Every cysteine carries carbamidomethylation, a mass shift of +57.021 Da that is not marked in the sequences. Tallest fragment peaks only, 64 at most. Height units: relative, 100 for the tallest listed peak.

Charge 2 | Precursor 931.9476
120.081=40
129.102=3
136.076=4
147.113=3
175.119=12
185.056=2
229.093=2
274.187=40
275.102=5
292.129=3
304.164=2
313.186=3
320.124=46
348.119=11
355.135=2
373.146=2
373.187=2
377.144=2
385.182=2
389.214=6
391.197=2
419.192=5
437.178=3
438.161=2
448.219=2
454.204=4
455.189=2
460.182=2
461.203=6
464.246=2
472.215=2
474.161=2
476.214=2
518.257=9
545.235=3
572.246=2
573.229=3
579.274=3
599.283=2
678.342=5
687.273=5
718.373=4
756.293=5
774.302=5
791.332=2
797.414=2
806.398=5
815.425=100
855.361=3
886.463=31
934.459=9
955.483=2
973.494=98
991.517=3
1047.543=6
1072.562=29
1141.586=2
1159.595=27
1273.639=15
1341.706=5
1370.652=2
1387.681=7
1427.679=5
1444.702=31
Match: DGFVGNNSVSAPSIEDVR
P(correct): 99%
Not ruled out: none found
Molecular formula: C78H123N23O30
Mass error: +0.0 ppm
Matched intensity: 83%
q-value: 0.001
Labelled peaks: 120.081 is immonium F; 175.119 is y1+; 229.093 is internal NN; 274.187 is y2+; 292.129 is a3+; 304.164 is internal GFV; 320.124 is b3+; 373.146 is internal GNNS; 385.182 is internal VGNN; 389.214 is y3+; 391.197 is a4+; 419.192 is b4+; 448.219 is a5+; 476.214 is b5+; 518.257 is y4+; 572.246 is b6-H2O+; 573.229 is b6-NH3+; 687.273 is b7-NH3+; 718.373 is y6+; 774.302 is b8-NH3+; 791.332 is b8+; 797.414 is y7-H2O+; 815.425 is y7+; 886.463 is y8+; 955.483 is y9-H2O+; 973.494 is y9+; 1072.562 is y10+; 1141.586 is y11-H2O+; 1159.595 is y11+; 1273.639 is y12+; 1370.652 is y13-NH3+; 1387.681 is y13+; 1427.679 is y14-NH3+; 1444.702 is y14+

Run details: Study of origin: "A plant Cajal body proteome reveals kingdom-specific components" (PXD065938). The specimen is from Nicotiana benthamiana. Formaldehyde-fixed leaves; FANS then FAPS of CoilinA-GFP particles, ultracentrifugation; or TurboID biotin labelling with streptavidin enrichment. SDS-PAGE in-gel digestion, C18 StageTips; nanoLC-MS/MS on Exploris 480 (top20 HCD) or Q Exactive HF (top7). Recorded for this sample: material: leaf; extract: streptavidin-enriched biotinylated proteins; treatment: biotin labelling; method: Q Exactive HF, top7; pooled peak list. Proteolysis: trypsin. Processing: isotope clusters collapsed and converted to charge 1; other peaks left as measured.